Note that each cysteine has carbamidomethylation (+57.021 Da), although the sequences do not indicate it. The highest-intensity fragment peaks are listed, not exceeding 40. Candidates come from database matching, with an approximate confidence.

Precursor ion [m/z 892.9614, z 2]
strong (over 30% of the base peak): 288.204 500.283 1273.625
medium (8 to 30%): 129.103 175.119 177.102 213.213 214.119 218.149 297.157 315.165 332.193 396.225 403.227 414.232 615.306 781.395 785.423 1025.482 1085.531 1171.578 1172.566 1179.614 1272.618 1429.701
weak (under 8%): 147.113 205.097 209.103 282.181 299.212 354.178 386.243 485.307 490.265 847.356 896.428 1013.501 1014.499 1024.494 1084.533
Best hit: VSLGGVTSANNGLDPANAK
How sure: 0.99
Modified residues: none | Elemental formula: C74H125N23O28 | Intensity explained: 53% | Cleavages seen: 12 of 18 | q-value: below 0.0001 | Neutral mass: 1783.908 Da
Fragment annotation: 129.10 -> y1-H2O | 147.11 -> y1 | 214.12 -> internal-GGV | 218.15 -> y2 | 282.18 -> b3-H2O | 315.17 -> y3-NH3 | 332.19 -> y3 | 354.18 -> internal-PANA | 386.24 -> a5 | 396.23 -> b5-H2O | 403.23 -> y4 | 414.23 -> b5 | 500.28 -> y5 | 615.31 -> y6 | 785.42 -> y8 | 1013.50 -> y10 | 1014.50 -> y10 isotope | 1084.53 -> y11 | 1085.53 -> y11 isotope | 1171.58 -> y12 | 1272.62 -> y13

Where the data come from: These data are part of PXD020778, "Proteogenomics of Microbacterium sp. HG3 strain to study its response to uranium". Taxonomy: Microbacterium sp. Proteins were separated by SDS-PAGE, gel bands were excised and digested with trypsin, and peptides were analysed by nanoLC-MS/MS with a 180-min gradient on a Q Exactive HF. Conditions of this sample: strain: HG3. Digestion enzyme: trypsin. The spectra were recorded on Q Exactive HF.